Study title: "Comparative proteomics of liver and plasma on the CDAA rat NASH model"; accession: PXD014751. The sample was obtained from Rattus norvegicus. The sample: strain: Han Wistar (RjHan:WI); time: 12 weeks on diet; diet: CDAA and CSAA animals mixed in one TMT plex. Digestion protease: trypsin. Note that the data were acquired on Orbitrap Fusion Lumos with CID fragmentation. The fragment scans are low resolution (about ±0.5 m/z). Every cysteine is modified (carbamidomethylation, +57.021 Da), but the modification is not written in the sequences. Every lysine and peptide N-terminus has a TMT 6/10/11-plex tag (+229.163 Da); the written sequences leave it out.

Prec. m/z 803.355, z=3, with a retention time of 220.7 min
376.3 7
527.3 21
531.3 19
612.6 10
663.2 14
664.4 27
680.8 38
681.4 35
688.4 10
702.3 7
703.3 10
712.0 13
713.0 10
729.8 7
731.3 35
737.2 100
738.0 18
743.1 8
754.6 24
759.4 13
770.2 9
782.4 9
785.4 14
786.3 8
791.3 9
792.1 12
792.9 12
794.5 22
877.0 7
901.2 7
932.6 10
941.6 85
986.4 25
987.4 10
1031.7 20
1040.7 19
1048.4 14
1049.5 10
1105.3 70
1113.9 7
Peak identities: 941.6 -> b14^2 | 1105.3 -> b17-H2O^2 | 680.8 -> b10^2 | 986.4 -> b7 | 754.6 -> b11^2 | 527.3 -> y4 | 1031.7 -> b16-H2O^2 | 531.3 -> b3 | 1040.7 -> b16^2 | 1048.4 -> y8 | 932.6 -> b14-H2O^2 | 1049.5 -> y8 isotope | 987.4 -> b7 isotope | 770.2 -> y6 | 901.2 -> y7 | 1113.9 -> b17^2 | 877.0 -> b13^2
Candidate sequences: {"EATPENDPNYFMNEPTFY": "90%"}
Mods: only the fixed ones | Calculated mass: 2407.0517 Da | Share of listed intensity explained: 49% | Bonds covered: 9 of 17 | Organism: Rattus norvegicus | Neutral mass: 2407.043 Da | Specificity: one end was not made by the enzyme